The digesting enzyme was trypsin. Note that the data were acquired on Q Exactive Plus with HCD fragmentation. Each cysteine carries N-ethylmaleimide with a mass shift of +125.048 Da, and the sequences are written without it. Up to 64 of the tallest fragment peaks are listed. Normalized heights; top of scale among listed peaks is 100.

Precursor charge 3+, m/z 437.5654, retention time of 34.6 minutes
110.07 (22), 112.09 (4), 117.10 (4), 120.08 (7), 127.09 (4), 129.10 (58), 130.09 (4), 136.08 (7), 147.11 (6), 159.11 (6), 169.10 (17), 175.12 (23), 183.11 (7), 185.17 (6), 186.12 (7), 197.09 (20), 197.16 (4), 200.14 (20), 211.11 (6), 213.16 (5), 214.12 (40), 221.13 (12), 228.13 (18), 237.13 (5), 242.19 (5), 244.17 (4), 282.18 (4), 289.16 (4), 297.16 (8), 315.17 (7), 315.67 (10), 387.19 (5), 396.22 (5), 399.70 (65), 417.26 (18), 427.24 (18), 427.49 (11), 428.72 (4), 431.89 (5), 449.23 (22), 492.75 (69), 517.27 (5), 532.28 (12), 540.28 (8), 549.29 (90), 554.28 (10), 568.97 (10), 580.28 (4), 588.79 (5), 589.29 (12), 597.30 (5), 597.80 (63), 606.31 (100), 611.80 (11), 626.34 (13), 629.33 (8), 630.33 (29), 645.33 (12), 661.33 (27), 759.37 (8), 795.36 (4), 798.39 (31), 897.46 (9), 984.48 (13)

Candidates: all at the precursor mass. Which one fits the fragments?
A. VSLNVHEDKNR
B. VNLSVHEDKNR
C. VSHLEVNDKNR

B fits best.

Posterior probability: 99%
What each peak is: imm. H (110.07), imm. R-NH3 (112.09), y1 (175.12), a2 (186.12), b2-NH3 (197.09), internal-NL-CO (200.14), b2 (214.12), internal-NL (228.13), internal-VH (237.13), y2 (289.16), internal-NLS-H2O (297.16), internal-NLS (315.17), b4-H2O (396.22), y6 2+ (399.70), y3 (417.26), precursor-NH3 3+ (431.89), y7 2+ (449.23), y8 2+ (492.75), y4 (532.28), y9-H2O 2+ (540.28), y9 2+ (549.29), y10-H2O 2+ (597.30), y10-NH3 2+ (597.80), y10 2+ (606.31), y5 (661.33), y6 (798.39), y7 (897.46), y8 (984.48)